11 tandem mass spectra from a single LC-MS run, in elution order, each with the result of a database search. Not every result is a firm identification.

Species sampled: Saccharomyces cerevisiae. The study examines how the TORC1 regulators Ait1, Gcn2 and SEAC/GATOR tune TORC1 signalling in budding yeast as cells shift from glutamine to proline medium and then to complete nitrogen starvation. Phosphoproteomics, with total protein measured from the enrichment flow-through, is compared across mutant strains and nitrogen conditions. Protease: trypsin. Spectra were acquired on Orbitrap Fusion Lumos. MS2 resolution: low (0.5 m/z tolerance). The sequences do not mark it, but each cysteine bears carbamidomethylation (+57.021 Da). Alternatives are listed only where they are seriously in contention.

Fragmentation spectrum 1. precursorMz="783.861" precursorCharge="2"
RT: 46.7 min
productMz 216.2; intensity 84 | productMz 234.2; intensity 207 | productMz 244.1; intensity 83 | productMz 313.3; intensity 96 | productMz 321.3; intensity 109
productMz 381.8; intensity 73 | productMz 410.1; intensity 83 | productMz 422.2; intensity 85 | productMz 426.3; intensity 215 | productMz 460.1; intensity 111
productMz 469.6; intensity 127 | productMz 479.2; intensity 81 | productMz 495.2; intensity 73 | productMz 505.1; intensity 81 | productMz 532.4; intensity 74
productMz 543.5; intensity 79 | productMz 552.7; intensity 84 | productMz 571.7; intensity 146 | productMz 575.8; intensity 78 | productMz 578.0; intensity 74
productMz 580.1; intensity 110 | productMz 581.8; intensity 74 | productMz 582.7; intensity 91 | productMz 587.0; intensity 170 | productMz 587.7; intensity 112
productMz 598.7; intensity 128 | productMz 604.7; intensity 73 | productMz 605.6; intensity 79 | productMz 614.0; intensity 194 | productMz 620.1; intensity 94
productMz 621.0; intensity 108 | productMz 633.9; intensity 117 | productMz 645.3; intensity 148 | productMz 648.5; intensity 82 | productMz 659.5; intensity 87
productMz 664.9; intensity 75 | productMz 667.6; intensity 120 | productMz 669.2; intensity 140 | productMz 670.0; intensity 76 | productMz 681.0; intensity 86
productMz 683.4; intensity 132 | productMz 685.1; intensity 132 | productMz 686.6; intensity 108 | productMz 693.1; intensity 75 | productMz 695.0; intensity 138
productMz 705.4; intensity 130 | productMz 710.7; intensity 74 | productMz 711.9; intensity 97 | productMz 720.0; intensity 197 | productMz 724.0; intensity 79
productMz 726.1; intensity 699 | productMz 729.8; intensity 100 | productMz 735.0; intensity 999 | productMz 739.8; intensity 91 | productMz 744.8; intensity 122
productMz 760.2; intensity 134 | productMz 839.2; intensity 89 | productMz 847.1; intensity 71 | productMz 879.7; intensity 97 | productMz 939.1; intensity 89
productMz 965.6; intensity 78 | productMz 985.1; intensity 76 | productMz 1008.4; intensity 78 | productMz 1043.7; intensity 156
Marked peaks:
mz,ion
216.2,a2 or y2-H2O
234.2,y2
244.1,b2
313.3,b3-H3PO4
321.3,y3
426.3,b4-H3PO4
495.2,y5
669.2,y7
735.0,prec-H3PO4++
1043.7,y11
Best hit: RSS[Phospho]ISSTVSSSSSSK (0.55); alternatively RS[Phospho]SISSTVSSSSSSK (0.30); alternatively RSSISS[Phospho]TVSSSSSSK (0.05); alternatively RSSIS[Phospho]STVSSSSSSK (0.05)

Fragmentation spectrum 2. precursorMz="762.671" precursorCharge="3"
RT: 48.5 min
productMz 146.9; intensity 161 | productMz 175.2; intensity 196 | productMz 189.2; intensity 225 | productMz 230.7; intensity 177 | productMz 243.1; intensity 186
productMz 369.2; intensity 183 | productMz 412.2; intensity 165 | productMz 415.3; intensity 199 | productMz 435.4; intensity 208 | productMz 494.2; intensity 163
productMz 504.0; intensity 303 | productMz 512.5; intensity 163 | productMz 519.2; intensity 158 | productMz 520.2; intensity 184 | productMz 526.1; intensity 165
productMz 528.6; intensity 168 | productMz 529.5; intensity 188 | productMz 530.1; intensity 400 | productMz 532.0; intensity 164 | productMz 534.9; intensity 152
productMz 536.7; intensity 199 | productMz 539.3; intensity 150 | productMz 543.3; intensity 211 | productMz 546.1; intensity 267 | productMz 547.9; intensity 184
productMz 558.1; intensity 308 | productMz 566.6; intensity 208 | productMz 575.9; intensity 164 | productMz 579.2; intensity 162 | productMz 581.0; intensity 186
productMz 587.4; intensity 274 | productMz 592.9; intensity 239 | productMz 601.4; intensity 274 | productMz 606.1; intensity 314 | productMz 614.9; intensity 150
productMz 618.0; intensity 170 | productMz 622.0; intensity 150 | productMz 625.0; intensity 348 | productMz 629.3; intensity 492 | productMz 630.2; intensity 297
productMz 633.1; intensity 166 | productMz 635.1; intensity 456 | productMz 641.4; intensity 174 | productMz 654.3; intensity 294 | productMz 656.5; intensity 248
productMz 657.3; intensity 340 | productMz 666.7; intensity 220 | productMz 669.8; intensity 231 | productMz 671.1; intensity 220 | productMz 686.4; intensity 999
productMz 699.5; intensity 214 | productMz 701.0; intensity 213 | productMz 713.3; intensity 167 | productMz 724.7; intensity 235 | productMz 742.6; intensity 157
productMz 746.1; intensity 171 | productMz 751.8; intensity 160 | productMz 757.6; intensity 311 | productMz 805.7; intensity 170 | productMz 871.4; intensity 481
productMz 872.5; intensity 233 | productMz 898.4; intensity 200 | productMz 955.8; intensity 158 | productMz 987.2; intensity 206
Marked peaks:
mz,ion
175.2,y1
415.3,b8-H3PO4++
536.7,b11-H3PO4++
587.4,y12++
629.3,y5 or b12++
686.4,y6
699.5,b14-H2O++
751.8,b16-H3PO4++
757.6,y7
871.4,y8
872.5,y8 13C
Best hit: S[Phospho]EEGSRNSSVGSSANAGPTQQR (0.80); alternatively SEEGS[Phospho]RNSSVGSSANAGPTQQR (0.05)

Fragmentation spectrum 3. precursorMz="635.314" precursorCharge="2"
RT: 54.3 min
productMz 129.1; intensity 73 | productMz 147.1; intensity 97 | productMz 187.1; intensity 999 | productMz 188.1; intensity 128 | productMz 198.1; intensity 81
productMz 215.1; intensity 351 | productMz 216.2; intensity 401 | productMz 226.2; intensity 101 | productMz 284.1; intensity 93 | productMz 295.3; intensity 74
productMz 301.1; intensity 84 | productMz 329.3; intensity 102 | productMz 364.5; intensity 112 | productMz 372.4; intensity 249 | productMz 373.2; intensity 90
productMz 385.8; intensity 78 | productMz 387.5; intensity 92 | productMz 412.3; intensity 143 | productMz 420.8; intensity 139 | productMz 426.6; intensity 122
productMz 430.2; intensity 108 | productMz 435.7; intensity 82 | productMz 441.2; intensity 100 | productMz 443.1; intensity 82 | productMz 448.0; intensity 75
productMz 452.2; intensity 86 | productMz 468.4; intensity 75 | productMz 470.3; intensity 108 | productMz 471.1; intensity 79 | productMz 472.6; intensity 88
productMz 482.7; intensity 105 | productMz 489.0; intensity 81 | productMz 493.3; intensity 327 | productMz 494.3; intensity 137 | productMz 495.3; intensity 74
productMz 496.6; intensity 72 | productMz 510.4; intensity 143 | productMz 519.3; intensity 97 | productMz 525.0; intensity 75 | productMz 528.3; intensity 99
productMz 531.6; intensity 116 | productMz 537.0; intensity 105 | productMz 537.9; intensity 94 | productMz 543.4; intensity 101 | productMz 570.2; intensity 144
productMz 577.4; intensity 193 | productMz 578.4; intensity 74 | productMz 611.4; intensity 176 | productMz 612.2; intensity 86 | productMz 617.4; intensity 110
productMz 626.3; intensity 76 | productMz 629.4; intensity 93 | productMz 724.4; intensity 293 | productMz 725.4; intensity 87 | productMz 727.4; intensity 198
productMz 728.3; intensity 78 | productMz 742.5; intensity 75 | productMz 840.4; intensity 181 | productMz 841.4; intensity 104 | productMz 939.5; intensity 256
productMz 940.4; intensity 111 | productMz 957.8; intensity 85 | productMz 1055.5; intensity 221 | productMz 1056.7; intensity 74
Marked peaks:
mz,ion
129.1,y1-H2O
147.1,y1
187.1,a2
215.1,b2
284.1,b3-H2O
372.4,y3
373.2,y3 13C
420.8,y7++
430.2,b4
528.3,y5-H3PO4
543.4,b5
629.4,y6-H3PO4
727.4,y6
728.3,y6 13C
742.5,y7-H3PO4
840.4,y7
841.4,y7 13C
1055.5,y9
1056.7,y10-H3PO4
Best hit: DVSQITSS[Phospho]PKK (0.90); alternatively DVSQITS[Phospho]SPKK (0.05)

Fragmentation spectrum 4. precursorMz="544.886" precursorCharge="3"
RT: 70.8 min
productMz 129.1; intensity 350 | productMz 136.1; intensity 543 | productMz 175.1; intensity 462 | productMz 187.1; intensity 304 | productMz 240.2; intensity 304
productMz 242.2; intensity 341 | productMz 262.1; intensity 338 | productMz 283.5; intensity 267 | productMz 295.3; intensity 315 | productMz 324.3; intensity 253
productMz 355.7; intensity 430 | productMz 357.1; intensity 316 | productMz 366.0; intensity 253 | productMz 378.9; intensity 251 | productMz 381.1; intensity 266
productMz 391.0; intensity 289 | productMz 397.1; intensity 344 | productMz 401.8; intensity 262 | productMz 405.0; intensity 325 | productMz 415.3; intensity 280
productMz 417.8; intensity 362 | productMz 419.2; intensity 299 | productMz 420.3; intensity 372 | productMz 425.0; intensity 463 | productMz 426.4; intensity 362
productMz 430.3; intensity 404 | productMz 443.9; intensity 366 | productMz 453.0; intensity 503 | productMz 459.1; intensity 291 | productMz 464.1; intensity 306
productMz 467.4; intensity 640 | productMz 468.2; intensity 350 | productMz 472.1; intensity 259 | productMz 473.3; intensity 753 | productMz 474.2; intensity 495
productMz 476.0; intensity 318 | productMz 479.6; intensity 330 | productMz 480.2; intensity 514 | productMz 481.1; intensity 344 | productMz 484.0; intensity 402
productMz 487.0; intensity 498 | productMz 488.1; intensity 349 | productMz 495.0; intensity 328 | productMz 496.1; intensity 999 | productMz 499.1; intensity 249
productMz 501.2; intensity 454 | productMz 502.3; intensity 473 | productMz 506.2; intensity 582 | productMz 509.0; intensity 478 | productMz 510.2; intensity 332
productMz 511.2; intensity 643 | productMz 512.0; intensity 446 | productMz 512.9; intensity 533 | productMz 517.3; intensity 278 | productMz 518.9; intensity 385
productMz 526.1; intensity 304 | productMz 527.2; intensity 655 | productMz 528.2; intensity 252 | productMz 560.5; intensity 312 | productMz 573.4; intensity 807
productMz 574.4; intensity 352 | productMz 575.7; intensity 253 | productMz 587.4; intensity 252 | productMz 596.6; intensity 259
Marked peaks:
mz,ion
175.1,y1
262.1,y2
397.1,a3
425.0,b3
496.1,b4
499.1,b5-H3PO4
518.9,y8++
Best hit: QES[Phospho]ATLDHES[Phospho]ISR (0.45); alternatively QESAT[Phospho]LDHES[Phospho]ISR (0.30); alternatively QES[Phospho]ATLDHESIS[Phospho]R (0.10); alternatively QESAT[Phospho]LDHESIS[Phospho]R (0.05)

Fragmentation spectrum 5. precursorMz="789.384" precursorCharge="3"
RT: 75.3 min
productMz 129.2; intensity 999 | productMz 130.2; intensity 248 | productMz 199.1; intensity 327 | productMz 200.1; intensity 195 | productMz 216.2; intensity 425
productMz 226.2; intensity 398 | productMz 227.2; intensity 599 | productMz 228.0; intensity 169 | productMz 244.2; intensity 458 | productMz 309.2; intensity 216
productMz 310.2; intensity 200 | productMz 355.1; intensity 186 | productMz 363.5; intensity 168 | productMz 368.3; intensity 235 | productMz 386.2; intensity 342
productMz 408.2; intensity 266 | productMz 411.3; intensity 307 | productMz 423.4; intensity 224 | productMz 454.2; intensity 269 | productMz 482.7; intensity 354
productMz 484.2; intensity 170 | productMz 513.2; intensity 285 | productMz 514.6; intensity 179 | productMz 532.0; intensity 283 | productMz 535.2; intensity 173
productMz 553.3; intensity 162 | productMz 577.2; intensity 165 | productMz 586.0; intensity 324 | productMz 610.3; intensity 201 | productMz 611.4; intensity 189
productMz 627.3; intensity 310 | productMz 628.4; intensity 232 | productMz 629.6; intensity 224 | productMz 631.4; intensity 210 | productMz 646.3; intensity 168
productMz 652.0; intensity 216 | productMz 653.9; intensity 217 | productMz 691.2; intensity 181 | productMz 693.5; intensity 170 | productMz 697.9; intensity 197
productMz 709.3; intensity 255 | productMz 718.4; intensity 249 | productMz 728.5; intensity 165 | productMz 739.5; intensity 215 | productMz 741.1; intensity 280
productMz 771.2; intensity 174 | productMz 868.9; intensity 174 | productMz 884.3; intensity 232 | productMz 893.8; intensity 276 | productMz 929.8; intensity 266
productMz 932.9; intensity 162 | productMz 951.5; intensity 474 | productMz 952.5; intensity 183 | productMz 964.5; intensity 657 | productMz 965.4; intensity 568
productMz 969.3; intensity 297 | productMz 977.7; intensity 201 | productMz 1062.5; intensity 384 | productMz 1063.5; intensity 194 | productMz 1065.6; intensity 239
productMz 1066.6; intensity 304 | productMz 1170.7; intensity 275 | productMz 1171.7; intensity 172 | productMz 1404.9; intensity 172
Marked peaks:
mz,ion
129.2,y1-H2O
199.1,b2-NH3
216.2,b2
226.2,y2-H2O
227.2,y2-NH3
244.2,y2
386.2,b4-H3PO4
411.3,y3
484.2,b4
532.0,y9++
610.3,y5
709.3,y6
739.5,y7-H3PO4
893.8,y16++
929.8,b18-H3PO4++
964.5,y9-H3PO4
965.4,y8
1062.5,y9
1063.5,y9 13C
1065.6,y10-H3PO4
1066.6,b10
Best hit: SKTS[Phospho]PIISTAHTPQQVAQS[Phospho]PK (0.50); alternatively SKTSPIIS[Phospho]TAHTPQQVAQS[Phospho]PK (0.25); alternatively SKTSPIIST[Phospho]AHTPQQVAQS[Phospho]PK (0.20)

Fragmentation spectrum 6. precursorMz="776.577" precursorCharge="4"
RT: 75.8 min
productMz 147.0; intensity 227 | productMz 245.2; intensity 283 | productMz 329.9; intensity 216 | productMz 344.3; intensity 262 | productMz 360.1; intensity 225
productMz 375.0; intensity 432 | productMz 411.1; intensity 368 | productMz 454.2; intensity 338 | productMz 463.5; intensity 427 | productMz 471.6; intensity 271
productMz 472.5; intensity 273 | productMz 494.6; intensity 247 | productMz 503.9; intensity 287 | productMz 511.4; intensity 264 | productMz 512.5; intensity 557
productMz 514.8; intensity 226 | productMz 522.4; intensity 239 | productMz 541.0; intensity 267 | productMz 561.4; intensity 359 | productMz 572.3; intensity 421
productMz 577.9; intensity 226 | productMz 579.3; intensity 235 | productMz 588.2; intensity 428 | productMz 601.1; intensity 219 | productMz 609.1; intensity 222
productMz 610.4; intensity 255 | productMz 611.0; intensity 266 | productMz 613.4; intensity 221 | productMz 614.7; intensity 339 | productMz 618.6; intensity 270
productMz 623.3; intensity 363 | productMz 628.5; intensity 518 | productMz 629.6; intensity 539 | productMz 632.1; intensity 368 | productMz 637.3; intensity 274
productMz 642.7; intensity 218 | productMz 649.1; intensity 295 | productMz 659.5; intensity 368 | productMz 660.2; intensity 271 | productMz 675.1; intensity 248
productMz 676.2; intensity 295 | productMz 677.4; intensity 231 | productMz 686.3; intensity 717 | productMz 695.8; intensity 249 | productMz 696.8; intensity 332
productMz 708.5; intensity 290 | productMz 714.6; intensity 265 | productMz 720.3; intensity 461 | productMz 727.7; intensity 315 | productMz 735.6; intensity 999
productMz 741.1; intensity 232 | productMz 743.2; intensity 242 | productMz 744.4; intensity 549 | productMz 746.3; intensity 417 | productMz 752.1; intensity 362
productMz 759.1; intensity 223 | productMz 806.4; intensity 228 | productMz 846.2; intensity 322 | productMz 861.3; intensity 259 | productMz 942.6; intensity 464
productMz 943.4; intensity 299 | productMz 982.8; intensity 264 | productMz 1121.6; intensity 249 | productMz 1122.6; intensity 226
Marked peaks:
mz,ion
147.0,y1
522.4,b9++
588.2,b11-H3PO4++
611.0,y16+++
632.1,y5
637.3,b11++
744.4,b13++
746.3,y6
752.1,prec-H3PO4++++
942.6,y8
943.4,y8 13C
Best hit: ESVHNHS[Phospho]DGDDVDIPM[Oxidation]DDSPVNEEARK (0.50); alternatively ES[Phospho]VHNHSDGDDVDIPM[Oxidation]DDSPVNEEARK (0.45)

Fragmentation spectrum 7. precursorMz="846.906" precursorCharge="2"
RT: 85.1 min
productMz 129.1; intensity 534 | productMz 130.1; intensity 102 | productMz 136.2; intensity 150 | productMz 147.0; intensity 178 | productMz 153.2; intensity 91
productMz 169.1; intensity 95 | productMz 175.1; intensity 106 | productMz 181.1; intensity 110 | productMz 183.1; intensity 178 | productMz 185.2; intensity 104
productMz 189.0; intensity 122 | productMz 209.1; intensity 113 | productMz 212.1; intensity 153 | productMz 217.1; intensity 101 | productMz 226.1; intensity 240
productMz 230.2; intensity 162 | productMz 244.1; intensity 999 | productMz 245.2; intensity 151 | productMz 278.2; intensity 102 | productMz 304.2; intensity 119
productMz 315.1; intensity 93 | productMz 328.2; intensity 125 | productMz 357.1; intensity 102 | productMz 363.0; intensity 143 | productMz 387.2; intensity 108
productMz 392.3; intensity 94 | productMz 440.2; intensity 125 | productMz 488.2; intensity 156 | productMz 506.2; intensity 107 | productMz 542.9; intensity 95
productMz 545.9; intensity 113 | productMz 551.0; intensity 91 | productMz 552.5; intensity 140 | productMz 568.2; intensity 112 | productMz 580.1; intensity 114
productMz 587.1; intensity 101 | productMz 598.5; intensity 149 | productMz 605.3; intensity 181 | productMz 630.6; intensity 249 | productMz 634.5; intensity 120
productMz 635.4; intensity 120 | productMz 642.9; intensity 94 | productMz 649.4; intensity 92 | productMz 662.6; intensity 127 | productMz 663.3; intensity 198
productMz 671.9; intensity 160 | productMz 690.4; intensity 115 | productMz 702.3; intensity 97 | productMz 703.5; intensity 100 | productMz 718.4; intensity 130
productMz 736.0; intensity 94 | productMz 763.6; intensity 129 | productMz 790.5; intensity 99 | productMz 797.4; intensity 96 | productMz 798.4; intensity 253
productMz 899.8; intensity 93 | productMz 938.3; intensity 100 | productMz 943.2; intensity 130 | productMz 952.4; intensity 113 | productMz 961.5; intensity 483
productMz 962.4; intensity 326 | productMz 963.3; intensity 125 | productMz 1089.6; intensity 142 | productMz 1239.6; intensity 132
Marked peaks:
mz,ion
129.1,y1-H2O
136.2,immonium Y
147.0,y1
217.1,b2-H3PO4
226.1,y2-H2O
244.1,y2
315.1,b2
357.1,y3
506.2,b5-H3PO4
634.5,y5 or b6-H3PO4
763.6,y13++
961.5,y8
962.4,y8 13C
1089.6,y9
Best hit: S[Phospho]FSTTKPTEYNLPK (0.85); alternatively SFS[Phospho]TTKPTEYNLPK (0.05)

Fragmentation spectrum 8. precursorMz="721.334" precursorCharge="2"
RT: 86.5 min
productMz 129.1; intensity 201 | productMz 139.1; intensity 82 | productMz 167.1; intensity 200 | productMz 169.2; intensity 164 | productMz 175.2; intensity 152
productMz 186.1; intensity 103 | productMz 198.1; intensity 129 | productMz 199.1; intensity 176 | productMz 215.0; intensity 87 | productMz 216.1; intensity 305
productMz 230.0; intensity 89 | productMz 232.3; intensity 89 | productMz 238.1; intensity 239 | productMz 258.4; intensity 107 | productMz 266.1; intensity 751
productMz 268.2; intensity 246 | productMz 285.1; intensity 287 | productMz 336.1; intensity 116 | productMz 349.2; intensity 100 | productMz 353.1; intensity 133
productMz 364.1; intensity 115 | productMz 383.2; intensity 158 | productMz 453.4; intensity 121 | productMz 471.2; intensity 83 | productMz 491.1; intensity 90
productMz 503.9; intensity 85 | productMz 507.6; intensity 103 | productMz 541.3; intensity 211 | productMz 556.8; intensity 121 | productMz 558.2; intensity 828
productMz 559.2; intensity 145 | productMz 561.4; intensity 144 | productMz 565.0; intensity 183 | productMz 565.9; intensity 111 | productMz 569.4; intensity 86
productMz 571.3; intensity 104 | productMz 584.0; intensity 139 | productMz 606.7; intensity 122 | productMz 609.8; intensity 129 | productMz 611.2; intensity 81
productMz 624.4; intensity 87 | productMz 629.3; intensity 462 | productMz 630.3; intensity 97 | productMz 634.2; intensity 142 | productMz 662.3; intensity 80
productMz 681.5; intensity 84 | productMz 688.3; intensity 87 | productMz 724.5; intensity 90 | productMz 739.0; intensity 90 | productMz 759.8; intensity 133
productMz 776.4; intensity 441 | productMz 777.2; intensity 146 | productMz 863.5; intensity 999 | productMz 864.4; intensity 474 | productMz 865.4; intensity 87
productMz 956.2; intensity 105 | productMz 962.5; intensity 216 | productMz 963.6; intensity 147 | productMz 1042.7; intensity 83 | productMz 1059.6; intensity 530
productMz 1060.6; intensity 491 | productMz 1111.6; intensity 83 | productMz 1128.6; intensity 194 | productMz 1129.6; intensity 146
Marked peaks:
mz,ion
175.2,y1
198.1,b2-H2O
199.1,b2-NH3
216.1,b2
285.1,b3-H3PO4
383.2,b3
541.3,y5-NH3
558.2,y5
559.2,y5 13C
565.0,y11-H3PO4++
629.3,y6
630.3,y6 13C
776.4,y7
777.2,y7 13C
863.5,y8
864.4,y8 13C
962.5,y9
963.6,y9 13C
1059.6,y10
1128.6,y11-H3PO4
1129.6,y11-H3PO4 13C
Best hit: SQS[Phospho]PVSFAPTQGR (0.99)

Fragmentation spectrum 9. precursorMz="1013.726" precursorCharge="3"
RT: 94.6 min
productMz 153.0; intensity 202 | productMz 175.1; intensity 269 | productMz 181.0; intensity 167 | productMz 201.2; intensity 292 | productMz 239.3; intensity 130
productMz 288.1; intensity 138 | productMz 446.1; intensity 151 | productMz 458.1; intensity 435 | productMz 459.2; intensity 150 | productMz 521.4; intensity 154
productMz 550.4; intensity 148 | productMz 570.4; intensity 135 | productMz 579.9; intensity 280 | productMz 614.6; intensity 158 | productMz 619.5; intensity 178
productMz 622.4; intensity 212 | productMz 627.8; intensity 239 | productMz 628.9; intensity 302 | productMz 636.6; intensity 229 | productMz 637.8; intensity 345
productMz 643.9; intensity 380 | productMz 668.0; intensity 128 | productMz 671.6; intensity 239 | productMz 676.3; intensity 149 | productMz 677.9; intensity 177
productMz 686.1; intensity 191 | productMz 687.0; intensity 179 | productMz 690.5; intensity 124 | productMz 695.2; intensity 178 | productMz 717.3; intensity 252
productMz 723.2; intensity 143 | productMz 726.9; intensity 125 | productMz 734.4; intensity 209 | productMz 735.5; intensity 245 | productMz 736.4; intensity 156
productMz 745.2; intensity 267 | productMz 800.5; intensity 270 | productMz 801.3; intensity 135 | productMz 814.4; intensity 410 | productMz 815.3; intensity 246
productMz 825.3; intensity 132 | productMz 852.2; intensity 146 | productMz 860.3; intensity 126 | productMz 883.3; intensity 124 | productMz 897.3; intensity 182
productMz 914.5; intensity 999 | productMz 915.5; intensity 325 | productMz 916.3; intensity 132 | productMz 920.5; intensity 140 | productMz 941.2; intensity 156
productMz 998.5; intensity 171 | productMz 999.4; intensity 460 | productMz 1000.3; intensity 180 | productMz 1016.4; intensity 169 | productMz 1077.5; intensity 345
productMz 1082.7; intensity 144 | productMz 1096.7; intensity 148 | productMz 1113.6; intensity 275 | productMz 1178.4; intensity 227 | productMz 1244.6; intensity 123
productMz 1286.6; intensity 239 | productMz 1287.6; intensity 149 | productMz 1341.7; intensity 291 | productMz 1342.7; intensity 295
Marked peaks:
mz,ion
175.1,y1
579.9,b10++
695.2,b13-H3PO4++
717.3,y6
735.5,b13-H2O++
800.5,b15-H3PO4++
814.4,y7
815.3,y7 13C
914.5,b16++
998.5,y9-H3PO4
1113.6,b19++ or y10-H3PO4
1341.7,y12-H3PO4
1342.7,y11
Best hit: ES[Phospho]VHNHSDGDDVDIPMDDS[Phospho]PVNEEAR (0.55); alternatively ESVHNHS[Phospho]DGDDVDIPMDDS[Phospho]PVNEEAR (0.40)

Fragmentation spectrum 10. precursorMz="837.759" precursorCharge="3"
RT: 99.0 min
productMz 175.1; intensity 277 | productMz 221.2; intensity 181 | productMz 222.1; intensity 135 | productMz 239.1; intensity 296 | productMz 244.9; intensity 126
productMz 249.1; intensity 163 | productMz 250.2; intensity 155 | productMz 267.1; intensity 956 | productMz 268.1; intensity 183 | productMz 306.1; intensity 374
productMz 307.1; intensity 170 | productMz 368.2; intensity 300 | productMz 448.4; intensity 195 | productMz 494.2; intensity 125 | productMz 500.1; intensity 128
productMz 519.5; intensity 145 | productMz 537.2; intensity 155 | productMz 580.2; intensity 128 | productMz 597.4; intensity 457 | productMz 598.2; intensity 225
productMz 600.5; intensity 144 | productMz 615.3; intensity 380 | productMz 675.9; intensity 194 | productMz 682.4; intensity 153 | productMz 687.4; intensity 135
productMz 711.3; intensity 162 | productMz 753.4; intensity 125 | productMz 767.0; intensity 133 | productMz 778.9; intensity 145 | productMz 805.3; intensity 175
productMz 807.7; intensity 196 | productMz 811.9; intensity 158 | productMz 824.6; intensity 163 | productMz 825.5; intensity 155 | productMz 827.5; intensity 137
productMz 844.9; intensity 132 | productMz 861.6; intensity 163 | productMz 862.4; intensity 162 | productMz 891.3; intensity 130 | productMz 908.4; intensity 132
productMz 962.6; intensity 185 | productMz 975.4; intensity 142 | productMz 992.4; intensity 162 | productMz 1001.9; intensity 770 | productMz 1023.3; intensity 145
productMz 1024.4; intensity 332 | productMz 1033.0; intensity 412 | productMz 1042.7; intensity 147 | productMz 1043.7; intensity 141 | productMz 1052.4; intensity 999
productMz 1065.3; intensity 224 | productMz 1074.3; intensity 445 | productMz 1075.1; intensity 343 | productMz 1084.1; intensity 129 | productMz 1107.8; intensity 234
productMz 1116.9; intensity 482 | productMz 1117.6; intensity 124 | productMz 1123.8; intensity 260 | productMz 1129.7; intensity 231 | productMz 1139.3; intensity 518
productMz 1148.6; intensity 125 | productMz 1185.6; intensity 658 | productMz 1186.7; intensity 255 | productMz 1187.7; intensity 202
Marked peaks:
mz,ion
175.1,y1
239.1,a2
249.1,b2-H2O
267.1,b2
368.2,b3
597.4,y5
598.2,y5 13C
615.3,b11-H3PO4++
711.3,y6
767.0,y13-H2O++
824.6,y7
844.9,b14++ or y14-H2O++
861.6,y15-H3PO4++
1024.4,y17++
1074.3,y19-H3PO4++
1185.6,y10
1186.7,y10 13C
Best hit: HETPLNIRPTS[Phospho]PYTLNPPVER (0.90); alternatively HETPLNIRPT[Phospho]SPYTLNPPVER (0.05)

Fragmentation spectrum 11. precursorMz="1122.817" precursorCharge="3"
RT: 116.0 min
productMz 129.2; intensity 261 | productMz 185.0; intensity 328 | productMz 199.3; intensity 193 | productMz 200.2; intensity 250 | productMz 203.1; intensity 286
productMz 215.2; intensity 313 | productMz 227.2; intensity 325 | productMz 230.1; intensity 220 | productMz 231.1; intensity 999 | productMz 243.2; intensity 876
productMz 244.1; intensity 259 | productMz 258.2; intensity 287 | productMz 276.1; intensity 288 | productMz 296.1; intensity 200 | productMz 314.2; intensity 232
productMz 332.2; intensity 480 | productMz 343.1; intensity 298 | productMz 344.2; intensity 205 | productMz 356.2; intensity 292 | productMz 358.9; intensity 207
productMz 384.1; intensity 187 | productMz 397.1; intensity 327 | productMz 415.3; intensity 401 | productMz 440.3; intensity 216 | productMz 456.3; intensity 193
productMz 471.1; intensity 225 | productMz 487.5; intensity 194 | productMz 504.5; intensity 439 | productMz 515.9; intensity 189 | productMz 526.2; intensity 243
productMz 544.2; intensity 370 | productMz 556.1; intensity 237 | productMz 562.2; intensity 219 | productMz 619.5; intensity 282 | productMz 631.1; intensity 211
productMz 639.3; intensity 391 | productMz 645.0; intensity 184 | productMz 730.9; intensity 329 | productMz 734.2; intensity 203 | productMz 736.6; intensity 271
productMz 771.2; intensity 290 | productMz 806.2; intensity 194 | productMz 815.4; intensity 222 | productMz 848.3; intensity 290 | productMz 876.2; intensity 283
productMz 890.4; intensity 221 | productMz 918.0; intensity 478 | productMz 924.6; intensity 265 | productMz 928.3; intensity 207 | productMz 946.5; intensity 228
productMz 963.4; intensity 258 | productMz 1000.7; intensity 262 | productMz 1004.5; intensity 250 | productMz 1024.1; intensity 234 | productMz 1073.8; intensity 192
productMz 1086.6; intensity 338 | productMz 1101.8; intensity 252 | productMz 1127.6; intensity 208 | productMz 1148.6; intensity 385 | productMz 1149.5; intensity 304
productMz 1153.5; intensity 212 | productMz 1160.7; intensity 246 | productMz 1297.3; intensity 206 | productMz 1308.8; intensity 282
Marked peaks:
mz,ion
203.1,a2
231.1,b2
258.2,y2-H2O
276.1,y2
314.2,b3-H2O
332.2,b3
415.3,b4-H2O
504.5,y4
544.2,b5-H2O
562.2,b5
619.5,y5
734.2,y6
848.3,y7
963.4,y8
1148.6,y10
1149.5,y10 13C
Best hit: TETTEIIEIINDEENDDEDGKDNDDNNEK (0.90)